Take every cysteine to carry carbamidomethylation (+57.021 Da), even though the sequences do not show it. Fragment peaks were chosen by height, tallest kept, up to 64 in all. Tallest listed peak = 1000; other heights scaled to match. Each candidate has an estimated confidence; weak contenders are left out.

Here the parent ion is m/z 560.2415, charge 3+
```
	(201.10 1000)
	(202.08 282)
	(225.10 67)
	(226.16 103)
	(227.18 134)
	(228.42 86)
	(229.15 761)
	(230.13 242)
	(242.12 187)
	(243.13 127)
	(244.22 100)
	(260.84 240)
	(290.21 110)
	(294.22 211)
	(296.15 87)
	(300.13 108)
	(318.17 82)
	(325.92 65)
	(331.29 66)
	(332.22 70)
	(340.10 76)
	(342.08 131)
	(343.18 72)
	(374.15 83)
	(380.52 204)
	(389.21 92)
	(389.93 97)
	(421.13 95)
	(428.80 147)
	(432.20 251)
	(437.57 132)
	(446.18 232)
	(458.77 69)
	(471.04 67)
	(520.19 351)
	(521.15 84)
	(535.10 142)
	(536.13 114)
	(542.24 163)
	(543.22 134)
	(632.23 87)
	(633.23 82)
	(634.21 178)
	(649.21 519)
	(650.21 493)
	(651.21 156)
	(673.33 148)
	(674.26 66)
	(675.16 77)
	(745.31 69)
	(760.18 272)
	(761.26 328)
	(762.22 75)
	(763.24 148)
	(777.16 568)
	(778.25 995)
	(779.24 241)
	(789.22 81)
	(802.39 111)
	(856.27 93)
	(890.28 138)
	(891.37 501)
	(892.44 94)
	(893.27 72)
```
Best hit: NGGNNDTGWENPEFK, high
Precursor mass error: +0.4 ppm
Explained intensity: 26%
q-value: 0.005
Stretches of unproven order: N1-G3, N4-T7, G8-W9, P12-E13, F14-K15
Fragment annotation: a3 (201.10), b3 (229.15), y4 2+ (260.84), y2 (294.22), b9 2+ (458.77), y4 (520.19), y4 iso1 (521.15), y5 (634.21), b7 (673.33), b7 iso1 (674.26), y6 (763.24)

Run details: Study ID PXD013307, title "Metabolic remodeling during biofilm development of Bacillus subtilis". This one is from Bacillus subtilis subsp. subtilis NCIB 3610 = ATCC 6051 = DSM 10. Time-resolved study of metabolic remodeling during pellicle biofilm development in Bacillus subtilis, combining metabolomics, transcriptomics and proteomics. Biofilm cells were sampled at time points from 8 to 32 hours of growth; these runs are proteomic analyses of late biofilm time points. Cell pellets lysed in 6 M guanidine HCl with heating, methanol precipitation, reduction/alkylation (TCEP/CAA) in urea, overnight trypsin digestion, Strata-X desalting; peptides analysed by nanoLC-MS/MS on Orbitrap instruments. Sample conditions: strain: NCIB 3610; material: pellicle biofilm cells; time: 32 h. Proteins were digested with trypsin. Fragmentation method: HCD. The fragment scans are low resolution (about ±0.5 m/z).